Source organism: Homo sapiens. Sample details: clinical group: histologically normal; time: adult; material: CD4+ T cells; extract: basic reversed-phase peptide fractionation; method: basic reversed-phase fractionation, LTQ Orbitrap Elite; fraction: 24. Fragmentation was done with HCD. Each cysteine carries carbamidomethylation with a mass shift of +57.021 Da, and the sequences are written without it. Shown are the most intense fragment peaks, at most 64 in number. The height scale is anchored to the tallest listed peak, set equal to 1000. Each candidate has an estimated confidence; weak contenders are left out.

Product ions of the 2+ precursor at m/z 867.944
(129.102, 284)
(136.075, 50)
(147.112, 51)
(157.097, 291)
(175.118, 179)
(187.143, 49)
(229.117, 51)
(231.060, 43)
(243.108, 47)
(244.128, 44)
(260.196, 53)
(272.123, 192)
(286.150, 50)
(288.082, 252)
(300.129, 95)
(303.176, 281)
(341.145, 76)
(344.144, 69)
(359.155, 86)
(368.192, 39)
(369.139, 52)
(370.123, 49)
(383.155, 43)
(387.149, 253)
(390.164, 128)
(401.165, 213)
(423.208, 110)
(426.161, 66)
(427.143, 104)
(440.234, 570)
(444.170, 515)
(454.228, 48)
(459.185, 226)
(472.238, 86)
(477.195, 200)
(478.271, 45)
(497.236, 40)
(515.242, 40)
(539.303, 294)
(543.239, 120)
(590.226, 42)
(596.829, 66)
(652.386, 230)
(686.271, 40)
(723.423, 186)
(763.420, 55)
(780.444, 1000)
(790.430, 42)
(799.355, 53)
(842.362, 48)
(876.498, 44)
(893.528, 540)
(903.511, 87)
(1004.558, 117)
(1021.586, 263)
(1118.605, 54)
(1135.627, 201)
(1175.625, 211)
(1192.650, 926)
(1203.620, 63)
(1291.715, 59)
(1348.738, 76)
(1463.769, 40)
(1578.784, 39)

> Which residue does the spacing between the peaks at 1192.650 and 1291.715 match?
gap=99.065; residue=valine (V); residue mass=99.068

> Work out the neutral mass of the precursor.
Computed: 1733.873 Da. Method: (m/z − 1.00728) × 2.

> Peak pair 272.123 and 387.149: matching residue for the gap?
The distance between the peaks is 115.026, which fits the residue mass of aspartate (D), 115.027.

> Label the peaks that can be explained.
ion	m/z
a1	129.102
b1	157.097
y1	175.118
int. DD	231.060
int. NQ	243.108
a2	244.128
b2	272.123
y2-NH3	286.150
int. DDG	288.082
int. GNQ	300.129
y2	303.176
a3	359.155
b3-H2O	369.139
b3	387.149
y3-NH3	423.208
b4-H2O	426.161
y3	440.234
b4	444.170
a5	515.242
y4	539.303
b5	543.239
y11 2+	596.829
y5	652.386
y6	723.423
y7-NH3	763.420
y7	780.444
b8	842.362
y8-NH3	876.498
y8	893.528
y9-NH3	1004.558
y9	1021.586
y10-NH3	1118.605
y10	1135.627
y11-NH3	1175.625
y11	1192.650
y12	1291.715
y13	1348.738
y14	1463.769
y15	1578.784

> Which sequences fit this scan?
1) [Carbamyl]-LDDGVGNQLGALVHQR | almost certain

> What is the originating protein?
Far upstream element-binding protein 3 (FUBP3, Q96I24), residues 60 to 75.

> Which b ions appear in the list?
b1, b2, b3, b4, b5 and b8.

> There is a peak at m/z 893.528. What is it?
m/z 893.528: y8, the last 8 residues (LGALVHQR), charge 1+.